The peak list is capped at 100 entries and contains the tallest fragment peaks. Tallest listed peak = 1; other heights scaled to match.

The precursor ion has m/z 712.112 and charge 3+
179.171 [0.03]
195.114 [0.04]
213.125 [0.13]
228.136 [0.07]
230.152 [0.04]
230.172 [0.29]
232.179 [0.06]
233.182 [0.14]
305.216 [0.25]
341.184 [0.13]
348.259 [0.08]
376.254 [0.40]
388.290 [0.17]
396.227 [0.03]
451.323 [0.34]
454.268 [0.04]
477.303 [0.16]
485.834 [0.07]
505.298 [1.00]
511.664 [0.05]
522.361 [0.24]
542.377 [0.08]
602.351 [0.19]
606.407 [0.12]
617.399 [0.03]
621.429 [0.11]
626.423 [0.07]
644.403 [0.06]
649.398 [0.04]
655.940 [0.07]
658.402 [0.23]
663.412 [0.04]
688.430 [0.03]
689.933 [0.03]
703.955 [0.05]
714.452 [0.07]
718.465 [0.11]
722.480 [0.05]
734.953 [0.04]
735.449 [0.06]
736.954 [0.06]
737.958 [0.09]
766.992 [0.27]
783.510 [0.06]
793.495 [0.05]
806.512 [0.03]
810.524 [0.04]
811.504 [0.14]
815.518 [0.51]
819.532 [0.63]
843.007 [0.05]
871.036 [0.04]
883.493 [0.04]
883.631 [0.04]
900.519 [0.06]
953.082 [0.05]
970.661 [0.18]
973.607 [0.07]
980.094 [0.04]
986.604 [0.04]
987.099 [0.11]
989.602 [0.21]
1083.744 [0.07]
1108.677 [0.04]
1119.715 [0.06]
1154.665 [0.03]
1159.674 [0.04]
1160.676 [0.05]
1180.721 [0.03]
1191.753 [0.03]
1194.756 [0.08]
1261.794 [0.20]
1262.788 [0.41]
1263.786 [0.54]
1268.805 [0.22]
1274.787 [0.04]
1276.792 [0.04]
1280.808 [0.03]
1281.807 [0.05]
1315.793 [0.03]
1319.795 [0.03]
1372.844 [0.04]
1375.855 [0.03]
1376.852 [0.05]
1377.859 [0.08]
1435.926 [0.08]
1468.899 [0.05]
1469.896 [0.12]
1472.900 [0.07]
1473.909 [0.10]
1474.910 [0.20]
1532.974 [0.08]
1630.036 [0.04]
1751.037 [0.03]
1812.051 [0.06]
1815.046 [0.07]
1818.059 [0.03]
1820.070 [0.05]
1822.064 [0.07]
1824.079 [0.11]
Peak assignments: 195.114 internal-PP, 305.216 tag ion, 348.259 a(1), 376.254 b(1), 451.323 y(1), 477.303 a(2), 505.298 b(2), 511.664 y(9) 3+, 522.361 y(2), 602.351 b(3), 617.399 internal-PSK(tmtpro), 621.429 y(3), 626.423 y(6) 2+, 649.398 b(7)-H2O 2+, 658.402 b(7) 2+, 714.452 internal-PPSK(tmtpro), 718.465 y(8) 2+, 722.480 y(4), 766.992 y(9) 2+, 806.512 y(10)-H2O 2+, 811.504 internal-PPPSK(tmtpro), 815.518 y(10) 2+, 819.532 y(5), 871.036 y(11)-H2O 2+, 883.493 b(6), 1315.793 b(7), 1435.926 y(8), 1532.974 y(9), 1630.036 y(10)
Putative peptide: (tmtpro)-AEPPPSK(tmtpro)PTVAK(tmtpro) [0.99]
Modified residues: a TMTpro tag on the N-terminus, a TMTpro tag on K7 and a TMTpro tag on K12 | Monoisotopic mass: 2133.2979 Da | Cleavages seen: 10 of 11 | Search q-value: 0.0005 | Protein's organism: Mus musculus | Stretches of unproven order: P5-S6

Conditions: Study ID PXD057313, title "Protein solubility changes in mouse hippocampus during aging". Derived from Mus musculus. Digestion was done with trypsin. Run on Orbitrap Exploris 480, fragmented with HCD.